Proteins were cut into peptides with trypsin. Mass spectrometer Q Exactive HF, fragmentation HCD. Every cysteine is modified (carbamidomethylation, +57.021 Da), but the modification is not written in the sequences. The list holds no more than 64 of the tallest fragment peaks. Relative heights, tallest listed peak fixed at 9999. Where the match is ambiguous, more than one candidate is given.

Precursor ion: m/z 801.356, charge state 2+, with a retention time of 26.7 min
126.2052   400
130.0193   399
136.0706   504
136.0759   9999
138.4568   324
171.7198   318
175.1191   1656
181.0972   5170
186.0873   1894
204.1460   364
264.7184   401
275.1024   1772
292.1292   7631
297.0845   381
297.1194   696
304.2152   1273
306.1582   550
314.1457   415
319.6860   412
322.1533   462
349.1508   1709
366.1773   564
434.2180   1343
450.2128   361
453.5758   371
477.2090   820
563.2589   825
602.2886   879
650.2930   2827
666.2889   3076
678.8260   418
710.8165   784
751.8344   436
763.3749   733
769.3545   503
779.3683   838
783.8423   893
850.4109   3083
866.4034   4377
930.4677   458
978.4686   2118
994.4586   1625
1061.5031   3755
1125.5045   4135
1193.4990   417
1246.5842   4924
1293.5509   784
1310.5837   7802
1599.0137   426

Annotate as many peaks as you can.
175.1191  y1 +R
306.1582  y2 +M
434.2180  y3 +Q
563.2589  y4 +E
650.2930  y5 +S
763.3749  y6 +L
850.4109  y7 +S
978.4686  y8 +Q
1125.5045  y9 +M[+15.9949]
1310.5837  y11 +GQ
292.1292  b2 +YQ
349.1508  b3 +G
477.2090  b4 +Q
1061.5031  y9-CH4SO
1246.5842  y11-CH4SO
1293.5509  y11-NH3
710.8165  y12-H2O^2+
275.1024  b2-NH3
769.3545  prec-CH4SO^2+
186.0873  internal QG
314.1457  internal QGQ
136.0759  Y immonium

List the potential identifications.
YQGQM[+15.9949]QSLSEQMR
Chance of being right: 0.95

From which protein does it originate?
Sll0858 protein (sll0858, P73742), residues 108 to 120.

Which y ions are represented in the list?
y1, y2, y3, y4, y5, y6, y7, y8, y9 and y11.

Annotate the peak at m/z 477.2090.
The m/z 477.2090 peak is b4, meaning the first 4 residues (YQGQ), charge 1+.

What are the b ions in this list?
b2, b3 and b4.